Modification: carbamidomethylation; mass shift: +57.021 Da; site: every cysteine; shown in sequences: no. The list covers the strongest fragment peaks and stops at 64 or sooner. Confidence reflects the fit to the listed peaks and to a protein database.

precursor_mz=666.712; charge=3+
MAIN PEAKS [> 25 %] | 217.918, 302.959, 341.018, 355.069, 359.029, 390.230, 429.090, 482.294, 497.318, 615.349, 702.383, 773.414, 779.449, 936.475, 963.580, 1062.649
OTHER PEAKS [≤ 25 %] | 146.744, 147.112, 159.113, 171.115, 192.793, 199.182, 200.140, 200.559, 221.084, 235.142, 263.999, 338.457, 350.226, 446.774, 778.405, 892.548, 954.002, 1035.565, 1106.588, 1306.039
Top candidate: NRLLPQGLAVYASPENKK
ID confidence: firm
Mods: none
Calculated monoisotopic mass: 1997.1058 Da
Matched intensity: 50%
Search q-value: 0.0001
Protein's organism: Homo sapiens
Measured neutral mass: 1997.114 Da
Annotation:
mz,ion
963.580,b9
779.449,b7
936.475,y8
773.414,y7
390.230,b7++
702.383,y6
615.349,y5
1062.649,b10
482.294,b9++
497.318,b4
892.548,b8
1035.565,y9
446.774,b8++
147.112,y1
1106.588,y10
171.115,int GL

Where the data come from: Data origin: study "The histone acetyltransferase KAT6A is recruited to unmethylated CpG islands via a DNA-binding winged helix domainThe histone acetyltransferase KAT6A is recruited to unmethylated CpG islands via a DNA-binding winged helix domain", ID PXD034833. Organism(s): Homo sapiens. Conditions of this sample: strain: HEK293; material: cells; extract: FLAG immunoprecipitation. Cleaved with trypsin. Spectra were acquired by HCD fragmentation; the instrument was Q Exactive HF.